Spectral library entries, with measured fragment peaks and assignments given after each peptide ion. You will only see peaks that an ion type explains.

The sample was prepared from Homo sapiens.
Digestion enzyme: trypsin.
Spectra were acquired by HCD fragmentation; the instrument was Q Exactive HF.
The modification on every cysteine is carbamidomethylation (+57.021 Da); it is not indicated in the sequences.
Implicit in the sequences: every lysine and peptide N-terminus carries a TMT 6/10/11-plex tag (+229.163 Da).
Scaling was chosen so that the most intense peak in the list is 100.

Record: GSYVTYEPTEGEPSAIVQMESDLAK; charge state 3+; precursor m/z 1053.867
136.076 [25%] [imm. Y]
157.097 [7%] [int(PS-CO)]
167.081 [41%] [int(PS-H2O)]
171.113 [11%] [int(PT-CO)]
181.097 [12%] [int(PT-H2O)]
185.092 [20%] [int(PS)]
187.071 [6%] [int(EG)]
199.108 [13%] [int(PT)]
201.123 [5%] [int(VT)]
209.092 [5%] [int(EP-H2O)]
213.087 [22%] [int(TE-H2O)]
227.102 [7%] [int(EP)]
228.134 [14%] [int(VQ)]
230.170 [48%] [cleaved tag]
231.097 [5%] [int(TE)]
238.119 [43%] [int(PSA-H2O)]
243.080 [6%] [int(ME-H2O)]
256.129 [42%] [int(PSA)]
261.090 [4%] [int(ME)]
284.124 [5%] [int(GEP)]
287.192 [8%] [b1]
288.119 [7%] [int(TEG)]
293.113 [5%] [int(YE)]
310.140 [16%] [int(EPT-H2O)]
328.150 [8%] [int(EPT)]
341.218 [31%] [int(IVQ)]
359.250 [4%] [y1-NH3]
369.213 [28%] [int(PSAI)]
374.224 [12%] [b2]
376.276 [81%] [y1]
385.171 [12%] [int(PTEG)]
447.313 [64%] [y2]
468.282 [7%] [int(PSAIV)]
509.292 [18%] [a3]
514.214 [15%] [int(PTEGE)]
537.287 [40%] [b3]
560.397 [42%] [y3]
596.339 [4%] [int(PSAIVQ)]
608.360 [20%] [a4]
636.355 [49%] [b4]
675.423 [18%] [y4]
719.392 [23%] [b5-H2O]
737.402 [50%] [b5]
762.455 [33%] [y5]
872.471 [16%] [a6]
882.457 [15%] [b6-H2O]
891.498 [26%] [y6]
900.466 [33%] [b6]
1001.513 [22%] [a7]
1022.538 [25%] [y7]
1029.509 [100%] [b7]
1132.583 [6%] [y8-H2O]
1133.577 [6%] [y8-NH3]
1150.595 [11%] [y8]
1227.608 [4%] [b9]
1249.665 [16%] [y9]
1356.650 [4%] [b10]
1542.716 [9%] [b12]
1543.715 [10%] [b12 M+1]
Reliability: high